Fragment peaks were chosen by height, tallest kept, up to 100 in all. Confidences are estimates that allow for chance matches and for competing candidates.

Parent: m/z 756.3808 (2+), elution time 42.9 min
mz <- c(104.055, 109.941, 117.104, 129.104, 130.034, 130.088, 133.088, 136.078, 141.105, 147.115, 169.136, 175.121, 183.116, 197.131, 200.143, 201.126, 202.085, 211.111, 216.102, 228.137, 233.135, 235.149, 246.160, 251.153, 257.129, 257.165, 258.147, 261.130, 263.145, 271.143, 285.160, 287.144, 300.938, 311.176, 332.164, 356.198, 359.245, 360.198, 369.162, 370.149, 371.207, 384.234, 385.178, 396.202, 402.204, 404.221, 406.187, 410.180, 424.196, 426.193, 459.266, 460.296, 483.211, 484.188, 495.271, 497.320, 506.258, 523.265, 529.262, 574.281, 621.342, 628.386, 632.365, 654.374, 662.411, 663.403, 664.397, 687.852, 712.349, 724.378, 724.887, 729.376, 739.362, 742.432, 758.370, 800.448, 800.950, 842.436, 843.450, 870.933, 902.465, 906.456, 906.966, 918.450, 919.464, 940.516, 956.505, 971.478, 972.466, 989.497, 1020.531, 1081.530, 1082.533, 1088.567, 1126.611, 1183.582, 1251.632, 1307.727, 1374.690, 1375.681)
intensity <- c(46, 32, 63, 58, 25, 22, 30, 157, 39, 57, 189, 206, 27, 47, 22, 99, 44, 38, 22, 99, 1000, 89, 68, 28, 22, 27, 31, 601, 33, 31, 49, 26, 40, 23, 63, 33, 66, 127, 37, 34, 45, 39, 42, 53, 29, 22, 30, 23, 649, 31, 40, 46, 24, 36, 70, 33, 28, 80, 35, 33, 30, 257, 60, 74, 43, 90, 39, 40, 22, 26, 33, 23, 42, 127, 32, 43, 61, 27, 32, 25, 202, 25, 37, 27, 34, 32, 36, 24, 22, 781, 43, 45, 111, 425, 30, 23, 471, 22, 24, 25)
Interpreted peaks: 175.121 y1, 246.160 y2, 359.245 y3, 460.296 y4, 628.386 y6, 742.432 y7, 902.465 y8, 989.497 y9, 1088.567 y10, 1251.632 y11, 261.130 b2, 424.196 b3, 523.265 b4, 971.478 y9-H2O, 972.466 y9-NH3, 197.131 b2-CH4SO, 360.198 b3-CH4SO, 406.187 b3-H2O, 459.266 b4-CH4SO, 233.135 a2, 396.202 a3, 495.271 a4, 724.378 prec-CH4SO 2+, 235.149 YV-CO internal, 263.145 YV internal, 104.055 immonium M, 136.078 immonium Y
Call: M[Oxidation]IYVSC[Carbamidomethyl]NPATLAR (99%)
Precursor error: +13.1 ppm
Share of listed intensity explained: 66%
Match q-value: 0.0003
Neutral mass: 1510.747 Da

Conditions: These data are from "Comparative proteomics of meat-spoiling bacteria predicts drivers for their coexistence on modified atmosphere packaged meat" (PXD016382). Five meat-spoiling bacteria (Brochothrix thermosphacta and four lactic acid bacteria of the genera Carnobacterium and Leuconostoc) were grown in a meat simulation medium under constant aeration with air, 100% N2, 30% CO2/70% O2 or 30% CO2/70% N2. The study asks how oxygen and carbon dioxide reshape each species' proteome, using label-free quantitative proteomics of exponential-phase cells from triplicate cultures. The sample: material: bacterial cells; medium: meat simulation medium; time: exponential growth phase. Cleaved with trypsin. These are HCD spectra acquired on Q Exactive HF-X.